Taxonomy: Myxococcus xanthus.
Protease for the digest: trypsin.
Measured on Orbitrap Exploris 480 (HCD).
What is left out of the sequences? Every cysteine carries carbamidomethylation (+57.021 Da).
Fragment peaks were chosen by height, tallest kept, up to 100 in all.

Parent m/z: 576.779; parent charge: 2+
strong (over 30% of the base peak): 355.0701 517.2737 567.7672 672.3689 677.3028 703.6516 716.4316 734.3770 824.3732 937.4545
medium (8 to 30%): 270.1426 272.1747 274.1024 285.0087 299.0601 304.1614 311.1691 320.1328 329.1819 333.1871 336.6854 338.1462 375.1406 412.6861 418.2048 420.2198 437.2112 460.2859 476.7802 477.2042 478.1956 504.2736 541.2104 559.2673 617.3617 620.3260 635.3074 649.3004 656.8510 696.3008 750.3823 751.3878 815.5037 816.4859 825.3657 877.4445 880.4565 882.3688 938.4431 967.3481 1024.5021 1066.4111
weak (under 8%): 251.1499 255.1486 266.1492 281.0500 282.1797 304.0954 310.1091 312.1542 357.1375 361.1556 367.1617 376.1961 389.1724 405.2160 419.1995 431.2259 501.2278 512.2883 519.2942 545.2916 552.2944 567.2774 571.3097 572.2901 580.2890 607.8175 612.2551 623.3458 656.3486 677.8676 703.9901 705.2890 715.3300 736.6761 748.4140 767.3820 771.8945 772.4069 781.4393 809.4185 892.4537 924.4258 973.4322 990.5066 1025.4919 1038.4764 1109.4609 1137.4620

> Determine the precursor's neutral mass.
First m/z − 1.00728, then × 2: 1151.543 Da.

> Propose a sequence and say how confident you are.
{"QSLFCVNER": "99%"}

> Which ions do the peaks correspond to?
304.1614 → y(2)
311.1691 → b(3)-H2O
312.1542 → b(3)-NH3
329.1819 → b(3)
412.6861 → y(6)^2
418.2048 → y(3)
517.2737 → y(4)
567.7672 → parent-H2O^2
677.3028 → y(5)
824.3732 → y(6)
937.4545 → y(7)